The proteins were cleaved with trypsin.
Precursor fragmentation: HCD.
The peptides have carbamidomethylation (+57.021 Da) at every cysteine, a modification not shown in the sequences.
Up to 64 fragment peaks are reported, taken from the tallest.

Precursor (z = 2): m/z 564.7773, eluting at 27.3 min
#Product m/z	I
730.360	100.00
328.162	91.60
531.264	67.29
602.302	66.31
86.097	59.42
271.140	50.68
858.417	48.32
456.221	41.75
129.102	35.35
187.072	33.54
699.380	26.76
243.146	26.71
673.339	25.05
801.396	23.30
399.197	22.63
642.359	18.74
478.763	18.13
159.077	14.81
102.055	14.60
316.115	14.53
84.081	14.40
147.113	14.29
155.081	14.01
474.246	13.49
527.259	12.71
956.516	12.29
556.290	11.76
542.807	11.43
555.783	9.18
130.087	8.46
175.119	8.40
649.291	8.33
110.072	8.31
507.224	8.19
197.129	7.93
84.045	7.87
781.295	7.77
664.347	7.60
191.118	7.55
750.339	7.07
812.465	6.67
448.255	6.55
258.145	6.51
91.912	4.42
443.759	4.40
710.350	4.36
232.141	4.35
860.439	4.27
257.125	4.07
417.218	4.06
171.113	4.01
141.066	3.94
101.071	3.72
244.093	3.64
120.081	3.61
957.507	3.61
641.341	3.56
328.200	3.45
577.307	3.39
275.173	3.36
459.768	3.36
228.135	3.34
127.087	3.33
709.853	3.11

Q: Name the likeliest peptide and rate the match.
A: (carb)-GGLGAGAAGGGGAGR
Certainty: 0.99
Not ruled out: none close

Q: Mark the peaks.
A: 175.119 y1 +R; 232.141 y2 +G; 417.218 y5 +GGA; 474.246 y6 +G; 531.264 y7 +G; 602.302 y8 +A; 673.339 y9 +A; 730.360 y10 +G; 801.396 y11 +A; 858.417 y12 +G; 271.140 b3 +(carb)-GGL; 328.162 b4 +G; 399.197 b5 +A; 456.221 b6 +G; 527.259 b7 +A; 243.146 a3; 171.113 GL internal; 228.135 GLG internal; 257.125 GAGA internal; 86.097 imm L/I

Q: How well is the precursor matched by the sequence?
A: The calculated m/z comes out at 564.7789, for an error of -2.8 ppm.

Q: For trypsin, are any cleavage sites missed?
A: Count: 0.

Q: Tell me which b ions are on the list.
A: b3, b4, b5, b6 and b7.

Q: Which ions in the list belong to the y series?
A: y1, y2, y5, y6, y7, y8, y9, y10, y11 and y12.